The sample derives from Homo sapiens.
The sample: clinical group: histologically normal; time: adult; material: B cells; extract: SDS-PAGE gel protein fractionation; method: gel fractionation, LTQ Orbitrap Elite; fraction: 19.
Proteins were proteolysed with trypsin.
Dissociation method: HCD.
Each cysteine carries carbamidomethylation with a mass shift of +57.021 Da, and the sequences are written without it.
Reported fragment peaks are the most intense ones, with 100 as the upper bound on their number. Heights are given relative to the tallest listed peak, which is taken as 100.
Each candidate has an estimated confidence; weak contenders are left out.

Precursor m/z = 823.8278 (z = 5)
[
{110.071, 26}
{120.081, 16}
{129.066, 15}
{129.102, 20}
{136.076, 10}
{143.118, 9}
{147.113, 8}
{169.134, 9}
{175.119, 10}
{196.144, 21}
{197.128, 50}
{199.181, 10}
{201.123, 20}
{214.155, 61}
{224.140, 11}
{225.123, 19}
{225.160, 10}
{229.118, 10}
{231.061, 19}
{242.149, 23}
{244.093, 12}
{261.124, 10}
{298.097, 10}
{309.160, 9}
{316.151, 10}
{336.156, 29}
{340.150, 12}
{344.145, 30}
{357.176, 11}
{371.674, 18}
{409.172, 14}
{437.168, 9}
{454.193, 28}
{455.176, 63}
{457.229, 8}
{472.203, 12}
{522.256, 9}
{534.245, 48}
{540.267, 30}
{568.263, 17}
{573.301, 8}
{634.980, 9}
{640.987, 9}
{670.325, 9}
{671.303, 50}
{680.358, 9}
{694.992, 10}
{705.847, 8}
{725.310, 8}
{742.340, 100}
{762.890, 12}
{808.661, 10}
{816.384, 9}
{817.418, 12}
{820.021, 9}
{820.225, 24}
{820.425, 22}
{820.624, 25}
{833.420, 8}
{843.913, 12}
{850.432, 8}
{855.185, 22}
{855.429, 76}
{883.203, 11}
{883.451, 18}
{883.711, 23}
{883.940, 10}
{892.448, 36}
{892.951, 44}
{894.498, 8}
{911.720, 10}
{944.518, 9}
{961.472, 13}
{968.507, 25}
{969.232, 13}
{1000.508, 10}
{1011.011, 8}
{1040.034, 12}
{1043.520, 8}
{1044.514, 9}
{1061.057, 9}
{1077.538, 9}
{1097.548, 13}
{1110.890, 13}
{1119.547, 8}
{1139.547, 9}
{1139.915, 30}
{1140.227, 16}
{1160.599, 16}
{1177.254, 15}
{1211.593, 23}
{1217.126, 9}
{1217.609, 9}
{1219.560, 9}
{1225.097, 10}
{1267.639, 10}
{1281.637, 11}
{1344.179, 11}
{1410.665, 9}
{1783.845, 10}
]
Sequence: QIDDILSVASVRPAVLQVECHPYLAQNELIAHCQAR at M+1 (fairly high)
Modified residues: only the fixed ones; Backbone bonds with an ion: 17 of 35; Protein: Aldo-keto reductase family 1 member A1 (AKR1A1, P14550); Location: 168-203; Species: Homo sapiens; Stretches of unproven order: Q1-I2, I5-V8, A9-C20, Y23-L24, C33-A35
Fragment ions: 175.119 (y1 +R) | 534.245 (y4 +CQA) | 671.303 (y5 +H) | 336.156 (y5(2+)) | 742.340 (y6 +A) | 371.674 (y6(2+)) | 855.429 (y7 +I) | 968.507 (y8 +L) | 1097.548 (y9 +E) | 1211.593 (y10 +N) | 670.325 (y11(2+) +Q) | 705.847 (y12(2+) +A) | 843.913 (y14(2+) +YL) | 892.448 (y15(2+) +P) | 640.987 (y16(3+) +H) | 1077.538 (y28(3+)) | 242.149 (b2 +QI) | 357.176 (b3 +D) | 472.203 (b4 +D) | 725.310 (y6-NH3) | 540.267 (y9-H2O(2+)) | 883.451 (y15-H2O(2+)) | 883.940 (y15-NH3(2+)) | 224.140 (b2-H2O) | 225.123 (b2-NH3) | 340.150 (b3-NH3) | 454.193 (b4-H2O) | 455.176 (b4-NH3) | 568.263 (b5-NH3) | 680.358 (b6-H2O) | 894.498 (b17-H2O(2+)) | 944.518 (b18-NH3(2+)) | 1344.179 (b24-NH3(2+)) | 214.155 (a2) | 820.021 (p-H2O(5+)) | 820.225 (p-NH3(5+)) | 201.123 (internal LS) | 229.118 (internal ID) | 231.061 (internal DD) | 244.093 (internal NE) | 261.124 (internal PY) | 298.097 (internal CH) | 344.145 (internal IDD) | 457.229 (internal IDDI) | 573.301 (internal PYLAQ) | 110.071 (H immonium) | 136.076 (Y immonium) | 820.425 (p-NH3(5+) M+1) | 820.624 (p-NH3(5+) M+2) | 892.951 (y15(2+) M+1)